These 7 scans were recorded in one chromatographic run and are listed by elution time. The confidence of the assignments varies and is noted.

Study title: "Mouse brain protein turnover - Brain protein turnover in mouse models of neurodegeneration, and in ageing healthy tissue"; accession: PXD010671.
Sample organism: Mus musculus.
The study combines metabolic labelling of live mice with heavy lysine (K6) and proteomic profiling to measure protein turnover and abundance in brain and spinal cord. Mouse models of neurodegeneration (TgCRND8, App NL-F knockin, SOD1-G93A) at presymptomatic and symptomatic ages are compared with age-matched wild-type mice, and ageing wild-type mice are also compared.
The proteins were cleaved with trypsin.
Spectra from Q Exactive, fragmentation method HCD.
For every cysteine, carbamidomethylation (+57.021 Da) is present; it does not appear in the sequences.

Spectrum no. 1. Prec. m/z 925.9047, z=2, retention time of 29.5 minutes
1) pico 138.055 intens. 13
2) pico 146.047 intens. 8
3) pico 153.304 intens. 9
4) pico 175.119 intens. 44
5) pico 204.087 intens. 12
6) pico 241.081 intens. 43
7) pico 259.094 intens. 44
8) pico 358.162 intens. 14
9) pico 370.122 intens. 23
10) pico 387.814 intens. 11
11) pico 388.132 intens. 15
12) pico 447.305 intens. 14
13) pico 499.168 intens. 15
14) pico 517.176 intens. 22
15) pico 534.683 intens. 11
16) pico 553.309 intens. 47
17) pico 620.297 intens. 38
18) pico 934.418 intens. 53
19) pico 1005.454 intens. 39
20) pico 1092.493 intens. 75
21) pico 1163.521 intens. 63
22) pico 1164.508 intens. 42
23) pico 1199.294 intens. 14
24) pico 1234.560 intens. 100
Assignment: EEEEVAASAAQDTGATDR picked at isotope +1
Assignment confidence: firm
Elemental formula: C72H116N22O35
Monoisotopic mass: 1848.7973 Da
Intensity explained: 76%
Residues the ladder does not order: A10-D12, T13-D17
Explained peaks:
1) pico 138.055 intens. 13 [?]
2) pico 146.047 intens. 8 [?]
3) pico 153.304 intens. 9 [?]
4) pico 175.119 intens. 44 [y1]
5) pico 204.087 intens. 12 [?]
6) pico 241.081 intens. 43 [b2-H2O]
7) pico 259.094 intens. 44 [b2]
8) pico 358.162 intens. 14 [int(EEV)]
9) pico 370.122 intens. 23 [b3-H2O]
10) pico 387.814 intens. 11 [?]
11) pico 388.132 intens. 15 [b3]
12) pico 447.305 intens. 14 [?]
13) pico 499.168 intens. 15 [b4-H2O]
14) pico 517.176 intens. 22 [b4]
15) pico 534.683 intens. 11 [?]
16) pico 553.309 intens. 47 [?]
17) pico 620.297 intens. 38 [y6]
18) pico 934.418 intens. 53 [y9]
19) pico 1005.454 intens. 39 [y10]
20) pico 1092.493 intens. 75 [y11]
21) pico 1163.521 intens. 63 [y12]
22) pico 1164.508 intens. 42 [?]
23) pico 1199.294 intens. 14 [?]
24) pico 1234.560 intens. 100 [y13]

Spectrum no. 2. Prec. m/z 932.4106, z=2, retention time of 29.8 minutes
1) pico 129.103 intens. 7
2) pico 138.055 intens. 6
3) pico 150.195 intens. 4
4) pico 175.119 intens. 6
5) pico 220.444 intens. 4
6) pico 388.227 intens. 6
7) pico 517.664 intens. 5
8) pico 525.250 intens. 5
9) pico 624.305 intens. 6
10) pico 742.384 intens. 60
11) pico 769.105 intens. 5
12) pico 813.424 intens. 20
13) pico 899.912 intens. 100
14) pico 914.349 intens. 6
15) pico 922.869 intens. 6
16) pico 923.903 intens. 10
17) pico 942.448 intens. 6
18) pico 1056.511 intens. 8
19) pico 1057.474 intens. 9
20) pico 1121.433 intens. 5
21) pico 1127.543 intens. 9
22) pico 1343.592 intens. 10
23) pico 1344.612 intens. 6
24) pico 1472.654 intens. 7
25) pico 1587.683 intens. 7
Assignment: KM[Oxidation]DESEANEAPAGEAAAR picked at isotope +1
Assignment confidence: firm
Elemental formula: C73H119N23O32S
Monoisotopic mass: 1861.8112 Da
Intensity explained: 76%
Residues the ladder does not order: K1-M2, S5-E6, P11-E14
Explained peaks:
1) pico 129.103 intens. 7 [?]
2) pico 138.055 intens. 6 [?]
3) pico 150.195 intens. 4 [?]
4) pico 175.119 intens. 6 [y1]
5) pico 220.444 intens. 4 [?]
6) pico 388.227 intens. 6 [y4]
7) pico 517.664 intens. 5 [?]
8) pico 525.250 intens. 5 [?]
9) pico 624.305 intens. 6 [?]
10) pico 742.384 intens. 60 [y8]
11) pico 769.105 intens. 5 [?]
12) pico 813.424 intens. 20 [y9]
13) pico 899.912 intens. 100 [prec-CH4SO++]
14) pico 914.349 intens. 6 [?]
15) pico 922.869 intens. 6 [?]
16) pico 923.903 intens. 10 [?]
17) pico 942.448 intens. 6 [y10]
18) pico 1056.511 intens. 8 [y11]
19) pico 1057.474 intens. 9 [?]
20) pico 1121.433 intens. 5 [b10]
21) pico 1127.543 intens. 9 [y12]
22) pico 1343.592 intens. 10 [y14]
23) pico 1344.612 intens. 6 [?]
24) pico 1472.654 intens. 7 [y15]
25) pico 1587.683 intens. 7 [y16]

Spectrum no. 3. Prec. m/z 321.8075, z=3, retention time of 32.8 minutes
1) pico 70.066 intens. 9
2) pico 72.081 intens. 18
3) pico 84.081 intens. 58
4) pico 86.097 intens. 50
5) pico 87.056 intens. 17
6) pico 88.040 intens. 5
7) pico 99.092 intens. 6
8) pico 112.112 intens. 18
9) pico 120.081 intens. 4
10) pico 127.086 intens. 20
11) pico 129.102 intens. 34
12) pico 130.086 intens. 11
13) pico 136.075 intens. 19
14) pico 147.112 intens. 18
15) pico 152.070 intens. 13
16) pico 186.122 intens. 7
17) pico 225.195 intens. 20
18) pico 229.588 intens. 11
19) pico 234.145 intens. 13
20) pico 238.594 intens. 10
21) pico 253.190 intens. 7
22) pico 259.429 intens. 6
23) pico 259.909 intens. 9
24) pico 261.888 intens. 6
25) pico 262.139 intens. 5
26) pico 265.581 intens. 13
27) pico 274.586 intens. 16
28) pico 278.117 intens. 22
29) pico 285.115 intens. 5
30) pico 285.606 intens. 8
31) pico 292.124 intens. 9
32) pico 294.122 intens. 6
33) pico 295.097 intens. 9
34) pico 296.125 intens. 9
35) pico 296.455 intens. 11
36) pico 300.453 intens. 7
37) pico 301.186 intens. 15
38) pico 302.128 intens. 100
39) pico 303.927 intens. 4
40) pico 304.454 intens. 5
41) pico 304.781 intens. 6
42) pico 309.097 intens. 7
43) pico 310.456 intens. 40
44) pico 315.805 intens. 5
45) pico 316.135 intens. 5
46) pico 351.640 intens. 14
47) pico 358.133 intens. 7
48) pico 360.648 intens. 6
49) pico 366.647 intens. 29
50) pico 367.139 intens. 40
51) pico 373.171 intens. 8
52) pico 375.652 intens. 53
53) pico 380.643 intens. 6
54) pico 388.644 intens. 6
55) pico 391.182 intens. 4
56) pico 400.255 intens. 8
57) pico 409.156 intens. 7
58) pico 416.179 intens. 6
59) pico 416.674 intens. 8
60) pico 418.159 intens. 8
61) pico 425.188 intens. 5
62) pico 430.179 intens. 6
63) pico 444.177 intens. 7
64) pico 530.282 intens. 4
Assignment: NVYDSISK plus a calcium ion in place of two protons (+37.947 Da), site not determined
Assignment confidence: good
Explained peaks:
1) pico 70.066 intens. 9 [?]
2) pico 72.081 intens. 18 [immonium V]
3) pico 84.081 intens. 58 [immonium K-NH3]
4) pico 86.097 intens. 50 [immonium L/I]
5) pico 87.056 intens. 17 [a1]
6) pico 88.040 intens. 5 [?]
7) pico 99.092 intens. 6 [?]
8) pico 112.112 intens. 18 [?]
9) pico 120.081 intens. 4 [?]
10) pico 127.086 intens. 20 [?]
11) pico 129.102 intens. 34 [y1-H2O]
12) pico 130.086 intens. 11 [y1-NH3]
13) pico 136.075 intens. 19 [immonium Y]
14) pico 147.112 intens. 18 [y1]
15) pico 152.070 intens. 13 [?]
16) pico 186.122 intens. 7 [a2]
17) pico 225.195 intens. 20 [?]
18) pico 229.588 intens. 11 [?]
19) pico 234.145 intens. 13 [y2]
20) pico 238.594 intens. 10 [?]
21) pico 253.190 intens. 7 [?]
22) pico 259.429 intens. 6 [?]
23) pico 259.909 intens. 9 [?]
24) pico 261.888 intens. 6 [?]
25) pico 262.139 intens. 5 [?]
26) pico 265.581 intens. 13 [?]
27) pico 274.586 intens. 16 [?]
28) pico 278.117 intens. 22 [?]
29) pico 285.115 intens. 5 [y5-H2O++]
30) pico 285.606 intens. 8 [y5-NH3++]
31) pico 292.124 intens. 9 [?]
32) pico 294.122 intens. 6 [y5++]
33) pico 295.097 intens. 9 [?]
34) pico 296.125 intens. 9 [?]
35) pico 296.455 intens. 11 [?]
36) pico 300.453 intens. 7 [?]
37) pico 301.186 intens. 15 [?]
38) pico 302.128 intens. 100 [?]
39) pico 303.927 intens. 4 [?]
40) pico 304.454 intens. 5 [?]
41) pico 304.781 intens. 6 [?]
42) pico 309.097 intens. 7 [?]
43) pico 310.456 intens. 40 [?]
44) pico 315.805 intens. 5 [prec-H2O+++]
45) pico 316.135 intens. 5 [prec-NH3+++]
46) pico 351.640 intens. 14 [?]
47) pico 358.133 intens. 7 [?]
48) pico 360.648 intens. 6 [?]
49) pico 366.647 intens. 29 [y6-H2O++]
50) pico 367.139 intens. 40 [y6-NH3++]
51) pico 373.171 intens. 8 [?]
52) pico 375.652 intens. 53 [y6++]
53) pico 380.643 intens. 6 [?]
54) pico 388.644 intens. 6 [?]
55) pico 391.182 intens. 4 [?]
56) pico 400.255 intens. 8 [?]
57) pico 409.156 intens. 7 [?]
58) pico 416.179 intens. 6 [y7-H2O++]
59) pico 416.674 intens. 8 [y7-NH3++]
60) pico 418.159 intens. 8 [?]
61) pico 425.188 intens. 5 [y7++]
62) pico 430.179 intens. 6 [?]
63) pico 444.177 intens. 7 [?]
64) pico 530.282 intens. 4 [?]

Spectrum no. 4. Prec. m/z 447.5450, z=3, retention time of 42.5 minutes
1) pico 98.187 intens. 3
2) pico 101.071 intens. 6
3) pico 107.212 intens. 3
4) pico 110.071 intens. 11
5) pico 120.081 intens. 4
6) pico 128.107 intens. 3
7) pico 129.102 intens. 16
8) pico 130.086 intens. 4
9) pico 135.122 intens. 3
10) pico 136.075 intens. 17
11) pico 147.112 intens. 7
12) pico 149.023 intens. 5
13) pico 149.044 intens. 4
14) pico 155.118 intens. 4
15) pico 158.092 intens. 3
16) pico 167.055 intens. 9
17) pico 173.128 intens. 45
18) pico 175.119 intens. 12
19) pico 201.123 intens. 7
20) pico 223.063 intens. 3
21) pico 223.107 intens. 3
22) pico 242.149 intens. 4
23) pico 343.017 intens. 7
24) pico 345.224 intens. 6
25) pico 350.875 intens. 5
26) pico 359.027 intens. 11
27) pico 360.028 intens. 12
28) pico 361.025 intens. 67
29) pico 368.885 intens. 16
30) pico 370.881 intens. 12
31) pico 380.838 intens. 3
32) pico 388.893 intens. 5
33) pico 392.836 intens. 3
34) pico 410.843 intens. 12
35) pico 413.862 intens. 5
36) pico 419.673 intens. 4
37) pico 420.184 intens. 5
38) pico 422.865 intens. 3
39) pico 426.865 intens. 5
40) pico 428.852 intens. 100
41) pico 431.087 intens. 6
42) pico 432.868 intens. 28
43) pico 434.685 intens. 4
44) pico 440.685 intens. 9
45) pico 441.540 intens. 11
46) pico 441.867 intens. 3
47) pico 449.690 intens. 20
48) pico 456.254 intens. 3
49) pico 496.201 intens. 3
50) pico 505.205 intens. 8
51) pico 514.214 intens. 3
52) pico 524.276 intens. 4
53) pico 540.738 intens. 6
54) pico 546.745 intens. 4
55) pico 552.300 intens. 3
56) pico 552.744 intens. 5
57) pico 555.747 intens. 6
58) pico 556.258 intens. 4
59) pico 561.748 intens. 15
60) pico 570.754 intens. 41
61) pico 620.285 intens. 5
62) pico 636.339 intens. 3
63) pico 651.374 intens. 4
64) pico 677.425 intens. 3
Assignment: TVIEPMASEGLR with a calcium ion in place of two protons (+37.947 Da); the site is not settled
Assignment confidence: good
Explained peaks:
1) pico 98.187 intens. 3 [?]
2) pico 101.071 intens. 6 [?]
3) pico 107.212 intens. 3 [?]
4) pico 110.071 intens. 11 [?]
5) pico 120.081 intens. 4 [?]
6) pico 128.107 intens. 3 [?]
7) pico 129.102 intens. 16 [?]
8) pico 130.086 intens. 4 [?]
9) pico 135.122 intens. 3 [?]
10) pico 136.075 intens. 17 [?]
11) pico 147.112 intens. 7 [?]
12) pico 149.023 intens. 5 [?]
13) pico 149.044 intens. 4 [?]
14) pico 155.118 intens. 4 [?]
15) pico 158.092 intens. 3 [y1-NH3]
16) pico 167.055 intens. 9 [?]
17) pico 173.128 intens. 45 [a2]
18) pico 175.119 intens. 12 [y1]
19) pico 201.123 intens. 7 [b2]
20) pico 223.063 intens. 3 [?]
21) pico 223.107 intens. 3 [?]
22) pico 242.149 intens. 4 [?]
23) pico 343.017 intens. 7 [?]
24) pico 345.224 intens. 6 [y3]
25) pico 350.875 intens. 5 [?]
26) pico 359.027 intens. 11 [?]
27) pico 360.028 intens. 12 [?]
28) pico 361.025 intens. 67 [?]
29) pico 368.885 intens. 16 [?]
30) pico 370.881 intens. 12 [?]
31) pico 380.838 intens. 3 [y10+++]
32) pico 388.893 intens. 5 [?]
33) pico 392.836 intens. 3 [?]
34) pico 410.843 intens. 12 [?]
35) pico 413.862 intens. 5 [y11+++]
36) pico 419.673 intens. 4 [?]
37) pico 420.184 intens. 5 [?]
38) pico 422.865 intens. 3 [?]
39) pico 426.865 intens. 5 [?]
40) pico 428.852 intens. 100 [?]
41) pico 431.087 intens. 6 [?]
42) pico 432.868 intens. 28 [?]
43) pico 434.685 intens. 4 [?]
44) pico 440.685 intens. 9 [y8-H2O++]
45) pico 441.540 intens. 11 [prec-H2O+++]
46) pico 441.867 intens. 3 [prec-NH3+++]
47) pico 449.690 intens. 20 [y8++]
48) pico 456.254 intens. 3 [?]
49) pico 496.201 intens. 3 [?]
50) pico 505.205 intens. 8 [y9-H2O++]
51) pico 514.214 intens. 3 [y9++]
52) pico 524.276 intens. 4 [?]
53) pico 540.738 intens. 6 [?]
54) pico 546.745 intens. 4 [?]
55) pico 552.300 intens. 3 [?]
56) pico 552.744 intens. 5 [?]
57) pico 555.747 intens. 6 [?]
58) pico 556.258 intens. 4 [?]
59) pico 561.748 intens. 15 [y10-H2O++]
60) pico 570.754 intens. 41 [y10++]
61) pico 620.285 intens. 5 [y11++]
62) pico 636.339 intens. 3 [?]
63) pico 651.374 intens. 4 [?]
64) pico 677.425 intens. 3 [?]

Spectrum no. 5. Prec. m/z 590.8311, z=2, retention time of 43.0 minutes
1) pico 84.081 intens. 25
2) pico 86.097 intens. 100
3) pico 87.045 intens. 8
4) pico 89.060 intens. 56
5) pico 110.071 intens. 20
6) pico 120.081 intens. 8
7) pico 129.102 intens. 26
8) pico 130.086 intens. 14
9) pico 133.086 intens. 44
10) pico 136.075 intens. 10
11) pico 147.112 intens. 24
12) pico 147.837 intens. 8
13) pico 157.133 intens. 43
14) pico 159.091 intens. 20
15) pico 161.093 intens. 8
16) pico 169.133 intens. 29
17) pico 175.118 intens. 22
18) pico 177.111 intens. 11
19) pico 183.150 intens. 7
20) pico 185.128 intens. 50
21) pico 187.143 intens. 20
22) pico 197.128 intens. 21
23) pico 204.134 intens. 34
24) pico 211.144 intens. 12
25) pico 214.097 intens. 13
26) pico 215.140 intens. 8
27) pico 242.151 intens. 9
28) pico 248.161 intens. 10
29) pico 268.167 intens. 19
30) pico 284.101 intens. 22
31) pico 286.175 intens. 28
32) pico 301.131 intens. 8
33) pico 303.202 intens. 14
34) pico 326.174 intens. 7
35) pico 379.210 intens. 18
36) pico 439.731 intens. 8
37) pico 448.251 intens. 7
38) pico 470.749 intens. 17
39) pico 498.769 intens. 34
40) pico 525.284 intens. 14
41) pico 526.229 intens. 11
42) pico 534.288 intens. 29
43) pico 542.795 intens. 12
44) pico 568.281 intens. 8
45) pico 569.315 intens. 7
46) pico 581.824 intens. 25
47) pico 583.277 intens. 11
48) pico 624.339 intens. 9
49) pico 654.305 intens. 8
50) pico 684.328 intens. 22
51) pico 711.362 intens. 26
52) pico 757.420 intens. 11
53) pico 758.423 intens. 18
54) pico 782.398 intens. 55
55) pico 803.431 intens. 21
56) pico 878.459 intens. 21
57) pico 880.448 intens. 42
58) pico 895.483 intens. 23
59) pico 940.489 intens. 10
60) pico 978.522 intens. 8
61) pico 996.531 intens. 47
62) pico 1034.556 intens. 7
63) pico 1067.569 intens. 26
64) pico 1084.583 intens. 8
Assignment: IATLASGLEVGK + a sodium ion in place of a proton (+21.982 Da) (site open)
Assignment confidence: good
Explained peaks:
1) pico 84.081 intens. 25 [immonium K-NH3]
2) pico 86.097 intens. 100 [immonium L/I]
3) pico 87.045 intens. 8 [?]
4) pico 89.060 intens. 56 [?]
5) pico 110.071 intens. 20 [?]
6) pico 120.081 intens. 8 [?]
7) pico 129.102 intens. 26 [y1-H2O]
8) pico 130.086 intens. 14 [y1-NH3]
9) pico 133.086 intens. 44 [?]
10) pico 136.075 intens. 10 [?]
11) pico 147.112 intens. 24 [y1]
12) pico 147.837 intens. 8 [?]
13) pico 157.133 intens. 43 [a2]
14) pico 159.091 intens. 20 [?]
15) pico 161.093 intens. 8 [?]
16) pico 169.133 intens. 29 [?]
17) pico 175.118 intens. 22 [?]
18) pico 177.111 intens. 11 [?]
19) pico 183.150 intens. 7 [?]
20) pico 185.128 intens. 50 [b2]
21) pico 187.143 intens. 20 [int(TL-CO)]
22) pico 197.128 intens. 21 [int(TL-H2O)]
23) pico 204.134 intens. 34 [y2]
24) pico 211.144 intens. 12 [?]
25) pico 214.097 intens. 13 [?]
26) pico 215.140 intens. 8 [int(TL)]
27) pico 242.151 intens. 9 [?]
28) pico 248.161 intens. 10 [?]
29) pico 268.167 intens. 19 [b3-H2O]
30) pico 284.101 intens. 22 [?]
31) pico 286.175 intens. 28 [b3]
32) pico 301.131 intens. 8 [?]
33) pico 303.202 intens. 14 [y3]
34) pico 326.174 intens. 7 [?]
35) pico 379.210 intens. 18 [?]
36) pico 439.731 intens. 8 [y9-NH3++]
37) pico 448.251 intens. 7 [?]
38) pico 470.749 intens. 17 [?]
39) pico 498.769 intens. 34 [y10++]
40) pico 525.284 intens. 14 [y11-H2O++]
41) pico 526.229 intens. 11 [?]
42) pico 534.288 intens. 29 [y11++]
43) pico 542.795 intens. 12 [?]
44) pico 568.281 intens. 8 [?]
45) pico 569.315 intens. 7 [?]
46) pico 581.824 intens. 25 [prec-H2O++]
47) pico 583.277 intens. 11 [?]
48) pico 624.339 intens. 9 [?]
49) pico 654.305 intens. 8 [?]
50) pico 684.328 intens. 22 [?]
51) pico 711.362 intens. 26 [y7]
52) pico 757.420 intens. 11 [?]
53) pico 758.423 intens. 18 [?]
54) pico 782.398 intens. 55 [y8]
55) pico 803.431 intens. 21 [?]
56) pico 878.459 intens. 21 [b9]
57) pico 880.448 intens. 42 [?]
58) pico 895.483 intens. 23 [y9]
59) pico 940.489 intens. 10 [?]
60) pico 978.522 intens. 8 [y10-H2O]
61) pico 996.531 intens. 47 [y10]
62) pico 1034.556 intens. 7 [b11]
63) pico 1067.569 intens. 26 [y11]
64) pico 1084.583 intens. 8 [?]

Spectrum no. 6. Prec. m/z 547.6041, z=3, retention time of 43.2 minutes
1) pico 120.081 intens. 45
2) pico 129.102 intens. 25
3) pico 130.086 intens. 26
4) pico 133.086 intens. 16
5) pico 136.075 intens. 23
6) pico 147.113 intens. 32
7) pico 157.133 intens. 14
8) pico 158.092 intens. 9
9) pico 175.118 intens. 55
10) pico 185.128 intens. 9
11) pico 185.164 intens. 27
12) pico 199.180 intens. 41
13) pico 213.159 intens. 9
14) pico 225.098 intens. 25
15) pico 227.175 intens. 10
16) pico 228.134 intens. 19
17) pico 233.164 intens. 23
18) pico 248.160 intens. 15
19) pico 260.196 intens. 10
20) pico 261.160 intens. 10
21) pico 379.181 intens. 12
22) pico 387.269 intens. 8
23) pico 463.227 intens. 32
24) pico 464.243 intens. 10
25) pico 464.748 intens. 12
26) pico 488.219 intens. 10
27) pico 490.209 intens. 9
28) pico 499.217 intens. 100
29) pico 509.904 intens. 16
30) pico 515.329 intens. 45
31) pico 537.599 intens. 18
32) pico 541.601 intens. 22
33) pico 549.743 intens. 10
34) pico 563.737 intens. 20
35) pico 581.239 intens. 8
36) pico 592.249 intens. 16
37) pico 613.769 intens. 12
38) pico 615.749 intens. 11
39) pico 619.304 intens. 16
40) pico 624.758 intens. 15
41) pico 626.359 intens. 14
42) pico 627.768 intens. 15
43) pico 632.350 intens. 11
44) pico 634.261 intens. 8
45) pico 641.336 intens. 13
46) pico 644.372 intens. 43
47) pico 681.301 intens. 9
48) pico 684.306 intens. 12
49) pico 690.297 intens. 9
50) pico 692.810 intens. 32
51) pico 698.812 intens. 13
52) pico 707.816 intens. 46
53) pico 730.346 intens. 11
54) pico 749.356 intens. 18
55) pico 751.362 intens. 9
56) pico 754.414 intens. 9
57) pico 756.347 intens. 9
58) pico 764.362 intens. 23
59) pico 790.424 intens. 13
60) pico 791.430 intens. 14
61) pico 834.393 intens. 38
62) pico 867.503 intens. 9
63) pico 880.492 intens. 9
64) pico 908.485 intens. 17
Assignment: IIYQAASPDEGALVR with a calcium ion in place of two protons (+37.947 Da) (unlocalised)
Assignment confidence: tentative
Explained peaks:
1) pico 120.081 intens. 45 [?]
2) pico 129.102 intens. 25 [?]
3) pico 130.086 intens. 26 [?]
4) pico 133.086 intens. 16 [?]
5) pico 136.075 intens. 23 [immonium Y]
6) pico 147.113 intens. 32 [?]
7) pico 157.133 intens. 14 [?]
8) pico 158.092 intens. 9 [y1-NH3]
9) pico 175.118 intens. 55 [y1]
10) pico 185.128 intens. 9 [?]
11) pico 185.164 intens. 27 [?]
12) pico 199.180 intens. 41 [a2]
13) pico 213.159 intens. 9 [?]
14) pico 225.098 intens. 25 [?]
15) pico 227.175 intens. 10 [b2]
16) pico 228.134 intens. 19 [?]
17) pico 233.164 intens. 23 [?]
18) pico 248.160 intens. 15 [?]
19) pico 260.196 intens. 10 [?]
20) pico 261.160 intens. 10 [?]
21) pico 379.181 intens. 12 [?]
22) pico 387.269 intens. 8 [y3]
23) pico 463.227 intens. 32 [?]
24) pico 464.243 intens. 10 [?]
25) pico 464.748 intens. 12 [?]
26) pico 488.219 intens. 10 [?]
27) pico 490.209 intens. 9 [?]
28) pico 499.217 intens. 100 [?]
29) pico 509.904 intens. 16 [y14+++]
30) pico 515.329 intens. 45 [y5]
31) pico 537.599 intens. 18 [?]
32) pico 541.601 intens. 22 [prec-H2O+++]
33) pico 549.743 intens. 10 [?]
34) pico 563.737 intens. 20 [?]
35) pico 581.239 intens. 8 [?]
36) pico 592.249 intens. 16 [?]
37) pico 613.769 intens. 12 [?]
38) pico 615.749 intens. 11 [?]
39) pico 619.304 intens. 16 [?]
40) pico 624.758 intens. 15 [?]
41) pico 626.359 intens. 14 [y6-H2O]
42) pico 627.768 intens. 15 [?]
43) pico 632.350 intens. 11 [?]
44) pico 634.261 intens. 8 [?]
45) pico 641.336 intens. 13 [?]
46) pico 644.372 intens. 43 [y6]
47) pico 681.301 intens. 9 [?]
48) pico 684.306 intens. 12 [?]
49) pico 690.297 intens. 9 [?]
50) pico 692.810 intens. 32 [?]
51) pico 698.812 intens. 13 [y13-H2O++]
52) pico 707.816 intens. 46 [y13++]
53) pico 730.346 intens. 11 [?]
54) pico 749.356 intens. 18 [?]
55) pico 751.362 intens. 9 [?]
56) pico 754.414 intens. 9 [?]
57) pico 756.347 intens. 9 [?]
58) pico 764.362 intens. 23 [y14++]
59) pico 790.424 intens. 13 [?]
60) pico 791.430 intens. 14 [?]
61) pico 834.393 intens. 38 [?]
62) pico 867.503 intens. 9 [?]
63) pico 880.492 intens. 9 [?]
64) pico 908.485 intens. 17 [?]

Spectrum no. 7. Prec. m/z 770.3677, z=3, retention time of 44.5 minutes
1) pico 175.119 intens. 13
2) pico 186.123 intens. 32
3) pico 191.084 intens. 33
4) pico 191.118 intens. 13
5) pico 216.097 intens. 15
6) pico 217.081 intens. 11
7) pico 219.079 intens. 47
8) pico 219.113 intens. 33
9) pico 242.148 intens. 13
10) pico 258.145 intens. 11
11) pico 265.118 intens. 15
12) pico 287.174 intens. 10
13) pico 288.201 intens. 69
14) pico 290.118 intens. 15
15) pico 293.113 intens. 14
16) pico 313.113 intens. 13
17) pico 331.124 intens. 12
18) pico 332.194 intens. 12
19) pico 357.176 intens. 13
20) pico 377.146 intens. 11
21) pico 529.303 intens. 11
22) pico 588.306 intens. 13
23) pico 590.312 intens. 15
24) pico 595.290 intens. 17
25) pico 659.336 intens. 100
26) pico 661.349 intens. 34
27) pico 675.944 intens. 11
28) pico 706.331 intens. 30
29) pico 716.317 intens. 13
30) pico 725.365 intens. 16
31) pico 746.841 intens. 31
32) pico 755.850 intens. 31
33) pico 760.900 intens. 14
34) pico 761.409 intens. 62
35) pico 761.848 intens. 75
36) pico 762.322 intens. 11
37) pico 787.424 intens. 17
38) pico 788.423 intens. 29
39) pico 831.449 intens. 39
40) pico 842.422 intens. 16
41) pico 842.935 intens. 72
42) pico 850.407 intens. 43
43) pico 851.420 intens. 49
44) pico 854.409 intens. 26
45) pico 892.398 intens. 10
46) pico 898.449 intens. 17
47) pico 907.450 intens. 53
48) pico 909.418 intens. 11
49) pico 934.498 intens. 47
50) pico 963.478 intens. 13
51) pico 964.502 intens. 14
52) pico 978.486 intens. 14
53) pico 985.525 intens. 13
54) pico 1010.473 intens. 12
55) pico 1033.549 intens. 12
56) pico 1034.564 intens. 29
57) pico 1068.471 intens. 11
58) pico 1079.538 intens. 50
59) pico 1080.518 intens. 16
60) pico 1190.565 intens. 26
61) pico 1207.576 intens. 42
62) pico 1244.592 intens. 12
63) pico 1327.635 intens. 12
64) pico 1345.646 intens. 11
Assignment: M[Oxidation]AASLNAGETTYNLEHANDLR picked at isotope +2
Assignment confidence: firm
Elemental formula: C95H151N29O36S
Monoisotopic mass: 2306.0597 Da
Intensity explained: 19%
Residues the ladder does not order: N6-T10, Y12-L14, A17-D19
Explained peaks:
1) pico 175.119 intens. 13 [y1]
2) pico 186.123 intens. 32 [?]
3) pico 191.084 intens. 33 [a2]
4) pico 191.118 intens. 13 [?]
5) pico 216.097 intens. 15 [?]
6) pico 217.081 intens. 11 [?]
7) pico 219.079 intens. 47 [b2]
8) pico 219.113 intens. 33 [?]
9) pico 242.148 intens. 13 [?]
10) pico 258.145 intens. 11 [?]
11) pico 265.118 intens. 15 [?]
12) pico 287.174 intens. 10 [?]
13) pico 288.201 intens. 69 [y2]
14) pico 290.118 intens. 15 [b3]
15) pico 293.113 intens. 14 [?]
16) pico 313.113 intens. 13 [?]
17) pico 331.124 intens. 12 [?]
18) pico 332.194 intens. 12 [?]
19) pico 357.176 intens. 13 [?]
20) pico 377.146 intens. 11 [b4]
21) pico 529.303 intens. 11 [?]
22) pico 588.306 intens. 13 [y5]
23) pico 590.312 intens. 15 [?]
24) pico 595.290 intens. 17 [?]
25) pico 659.336 intens. 100 [?]
26) pico 661.349 intens. 34 [?]
27) pico 675.944 intens. 11 [?]
28) pico 706.331 intens. 30 [?]
29) pico 716.317 intens. 13 [?]
30) pico 725.365 intens. 16 [y6]
31) pico 746.841 intens. 31 [?]
32) pico 755.850 intens. 31 [?]
33) pico 760.900 intens. 14 [?]
34) pico 761.409 intens. 62 [?]
35) pico 761.848 intens. 75 [?]
36) pico 762.322 intens. 11 [?]
37) pico 787.424 intens. 17 [?]
38) pico 788.423 intens. 29 [?]
39) pico 831.449 intens. 39 [?]
40) pico 842.422 intens. 16 [?]
41) pico 842.935 intens. 72 [?]
42) pico 850.407 intens. 43 [?]
43) pico 851.420 intens. 49 [?]
44) pico 854.409 intens. 26 [y7]
45) pico 892.398 intens. 10 [?]
46) pico 898.449 intens. 17 [?]
47) pico 907.450 intens. 53 [?]
48) pico 909.418 intens. 11 [y16++]
49) pico 934.498 intens. 47 [?]
50) pico 963.478 intens. 13 [?]
51) pico 964.502 intens. 14 [?]
52) pico 978.486 intens. 14 [?]
53) pico 985.525 intens. 13 [?]
54) pico 1010.473 intens. 12 [?]
55) pico 1033.549 intens. 12 [?]
56) pico 1034.564 intens. 29 [?]
57) pico 1068.471 intens. 11 [?]
58) pico 1079.538 intens. 50 [?]
59) pico 1080.518 intens. 16 [y20++]
60) pico 1190.565 intens. 26 [?]
61) pico 1207.576 intens. 42 [?]
62) pico 1244.592 intens. 12 [y10]
63) pico 1327.635 intens. 12 [y11-H2O]
64) pico 1345.646 intens. 11 [y11]